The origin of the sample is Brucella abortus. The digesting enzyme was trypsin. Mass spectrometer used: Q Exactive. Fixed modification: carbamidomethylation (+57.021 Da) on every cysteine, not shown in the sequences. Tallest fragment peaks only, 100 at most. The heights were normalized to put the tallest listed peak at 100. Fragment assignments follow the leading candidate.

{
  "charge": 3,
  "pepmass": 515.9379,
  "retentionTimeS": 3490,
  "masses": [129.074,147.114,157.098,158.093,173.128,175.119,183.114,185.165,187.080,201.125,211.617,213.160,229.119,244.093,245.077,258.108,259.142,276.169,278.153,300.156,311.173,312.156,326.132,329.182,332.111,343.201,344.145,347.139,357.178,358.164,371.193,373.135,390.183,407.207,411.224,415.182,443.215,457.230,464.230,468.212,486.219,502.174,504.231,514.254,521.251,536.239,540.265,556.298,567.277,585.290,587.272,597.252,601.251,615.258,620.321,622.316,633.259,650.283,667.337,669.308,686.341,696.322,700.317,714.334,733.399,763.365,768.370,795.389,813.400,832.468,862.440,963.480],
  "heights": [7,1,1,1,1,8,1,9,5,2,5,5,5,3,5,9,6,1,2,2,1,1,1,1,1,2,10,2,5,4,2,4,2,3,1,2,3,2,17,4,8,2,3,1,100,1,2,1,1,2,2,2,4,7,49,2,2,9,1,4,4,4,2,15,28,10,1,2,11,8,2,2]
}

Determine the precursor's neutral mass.
By the relation M = (m/z − 1.00728) × 3, M is 1544.792 Da.

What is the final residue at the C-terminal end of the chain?
R (arginine).

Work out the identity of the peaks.
y1 +R (175.12); y2 +T (276.17); y3 +M (407.21); y4 +G (464.23); y5 +G (521.25); y6 +V (620.32); y7 +L (733.40); y8 +V (832.47); b3 +AGE (258.11); b4 +I (371.19); b5 +D (486.22); b6 +E (615.26); b7 +V (714.33); b8 +V (813.40); y1-NH3 (158.09); y2-NH3 (259.14); y3-NH3 (390.18); y5-NH3 (504.23); b5-H2O (468.21); b6-H2O (597.25); b7-H2O (696.32); b8-H2O (795.39); a6 (587.27); a7 (686.34); int. VG (157.10); int. VL-CO (185.17); int. ID-CO (201.13); int. VL (213.16); int. ID (229.12); int. DE (245.08); int. GEI (300.16); int. DEV (344.15); int. GGMT (347.14); int. GEID (415.18); int. DEVV (443.22); int. IDEV (457.23)

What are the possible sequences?
AGEIDEVVLVGGMTR
Assignment confidence: 99%

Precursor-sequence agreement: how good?
Compared with the calculated m/z (515.9362), the error amounts to +3.2 ppm.

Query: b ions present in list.
b3, b4, b5, b6, b7 and b8.

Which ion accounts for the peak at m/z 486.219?
Peak at m/z 486.219, assigned b5: the first 5 residues (AGEID), charge 1+.